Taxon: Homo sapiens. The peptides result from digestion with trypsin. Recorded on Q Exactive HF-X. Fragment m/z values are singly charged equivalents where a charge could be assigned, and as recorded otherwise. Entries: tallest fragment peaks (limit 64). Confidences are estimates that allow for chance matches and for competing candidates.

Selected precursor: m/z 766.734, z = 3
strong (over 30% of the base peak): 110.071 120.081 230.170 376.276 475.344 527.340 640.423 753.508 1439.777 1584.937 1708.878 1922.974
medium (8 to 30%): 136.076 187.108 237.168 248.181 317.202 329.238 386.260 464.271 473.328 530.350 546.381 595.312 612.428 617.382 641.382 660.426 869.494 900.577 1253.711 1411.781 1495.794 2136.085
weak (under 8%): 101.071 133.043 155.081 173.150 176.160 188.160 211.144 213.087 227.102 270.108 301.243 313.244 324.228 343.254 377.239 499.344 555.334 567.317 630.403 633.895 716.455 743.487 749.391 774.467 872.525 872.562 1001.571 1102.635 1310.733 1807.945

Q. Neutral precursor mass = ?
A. First m/z − 1.00728, then × 3: 2297.180 Da.

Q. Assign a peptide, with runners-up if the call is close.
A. [TMT6plex]-SPLIIFSDC[Carbamidomethyl]DM[Oxidation]NNAVK[TMT6plex] (high)

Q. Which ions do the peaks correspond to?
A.
| m/z | ion |
|---|---|
| 120.081 | imm F |
| 133.043 | imm C(cam) |
| 230.170 | cleaved tag |
| 317.202 | b1 |
| 324.228 | int. PLI |
| 376.276 | y1 |
| 386.260 | a2 |
| 475.344 | y2 |
| 499.344 | a3 |
| 527.340 | b3 |
| 546.381 | y3 |
| 612.428 | a4 |
| 640.423 | b4 |
| 660.426 | y4 |
| 753.508 | b5 |
| 774.467 | y5 |
| 900.577 | b6 |
| 1102.635 | b8 |

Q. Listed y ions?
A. y1, y2, y3, y4 and y5.

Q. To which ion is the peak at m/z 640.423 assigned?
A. m/z 640.423 is assigned as b4, that is, the first 4 residues (SPLI), charge 1+.

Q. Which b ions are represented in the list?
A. b1, b3, b4, b5, b6 and b8.

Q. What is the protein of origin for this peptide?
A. 4-trimethylaminobutyraldehyde dehydrogenase (ALDH9A1, P49189), residues 259 to 274.